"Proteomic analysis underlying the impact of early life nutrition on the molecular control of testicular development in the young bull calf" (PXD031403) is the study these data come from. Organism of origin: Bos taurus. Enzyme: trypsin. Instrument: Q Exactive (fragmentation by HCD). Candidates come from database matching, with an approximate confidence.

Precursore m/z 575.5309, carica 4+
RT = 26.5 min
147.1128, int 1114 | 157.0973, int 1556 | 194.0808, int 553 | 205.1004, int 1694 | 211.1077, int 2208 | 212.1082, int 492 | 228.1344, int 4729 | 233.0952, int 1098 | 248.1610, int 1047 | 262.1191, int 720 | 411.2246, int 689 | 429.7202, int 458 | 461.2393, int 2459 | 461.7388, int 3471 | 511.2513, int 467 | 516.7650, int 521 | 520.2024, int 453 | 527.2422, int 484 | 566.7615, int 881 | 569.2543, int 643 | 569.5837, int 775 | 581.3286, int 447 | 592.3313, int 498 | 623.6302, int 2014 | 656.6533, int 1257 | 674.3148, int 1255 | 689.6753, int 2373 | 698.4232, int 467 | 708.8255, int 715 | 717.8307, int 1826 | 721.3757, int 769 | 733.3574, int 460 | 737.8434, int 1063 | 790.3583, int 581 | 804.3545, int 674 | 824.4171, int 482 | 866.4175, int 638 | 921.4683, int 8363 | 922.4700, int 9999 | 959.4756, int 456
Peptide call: TMVVHEKPDDLGRGGNEESTK
Confidence: fairly confident
Elemental formula: C94H155N29O36S; Precursor mass error: +1.5 ppm; Residues whose order the peaks leave open: E6-K7, P8-S19
Peak annotations: 147.1128 (y1), 248.1610 (y2), 737.8434 (y14^2+), 866.4175 (y16^2+), 623.6302 (y17^3+), 656.6533 (y18^3+), 689.6753 (y19^3+), 733.3574 (y20^3+), 233.0952 (b2), 205.1004 (a2)